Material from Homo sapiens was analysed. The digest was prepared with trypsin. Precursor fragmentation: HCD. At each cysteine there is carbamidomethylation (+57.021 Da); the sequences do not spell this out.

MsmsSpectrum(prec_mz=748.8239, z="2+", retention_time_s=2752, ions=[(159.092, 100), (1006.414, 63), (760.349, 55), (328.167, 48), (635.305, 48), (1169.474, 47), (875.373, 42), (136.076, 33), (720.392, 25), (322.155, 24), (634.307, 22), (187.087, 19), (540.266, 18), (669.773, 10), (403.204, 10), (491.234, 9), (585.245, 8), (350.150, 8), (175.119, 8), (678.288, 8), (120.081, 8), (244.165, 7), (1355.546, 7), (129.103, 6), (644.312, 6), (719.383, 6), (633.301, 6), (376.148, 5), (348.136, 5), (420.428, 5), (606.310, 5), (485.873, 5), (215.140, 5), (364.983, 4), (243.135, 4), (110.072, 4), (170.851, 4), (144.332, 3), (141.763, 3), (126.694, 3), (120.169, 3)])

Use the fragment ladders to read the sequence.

A neutral mass of 1495.633 Da follows from the precursor at m/z 748.8239 with charge 2+.

Here is the y series, read from the C-terminus and starting from water plus a proton (19.018):
y1 175.119: +156.101 = R
y3 403.204: +228.085 = a gap, perhaps M + P, or N + N
y4 540.266: +137.062 = H
y6 760.349: +220.083 = a gap, perhaps G + Y
y7 875.373: +115.024 = D
y8 1006.414: +131.041 = M
y9 1169.474: +163.060 = Y
y10 1355.546: +186.072 = W
The gap from the last y ion to the whole peptide (MH+) is 141.09, which corresponds to V with the terminal +42.01

b series, N-terminal end first, starting from the mass of a proton (1.007):
b? 328.167: +327.160 = a stretch that the mass alone does not identify
b? 491.234: +163.067 = Y

From these steps alone: [+42.0106]-VWYMD<gap 220.083>H<gap 228.085>R.

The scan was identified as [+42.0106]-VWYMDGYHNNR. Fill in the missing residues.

GY weighs 220.085, for the gap of 220.083.
NN weighs 228.086, for the gap of 228.085.
The whole peptide comes to 1495.630 Da, against 1495.633 measured.

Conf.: high, 99%
Marked peaks:
110.072 imm H
136.076 imm Y
159.092 imm W
175.119 y(1)
322.155 int. WY-CO
328.167 b(2)
350.150 int. WY
403.204 y(3)
491.234 b(3)
540.266 y(4)
585.245 y(9)++
669.773 y(10)-NH3++
678.288 y(10)++
760.349 y(6)
875.373 y(7)
1006.414 y(8)
1169.474 y(9)
1355.546 y(10)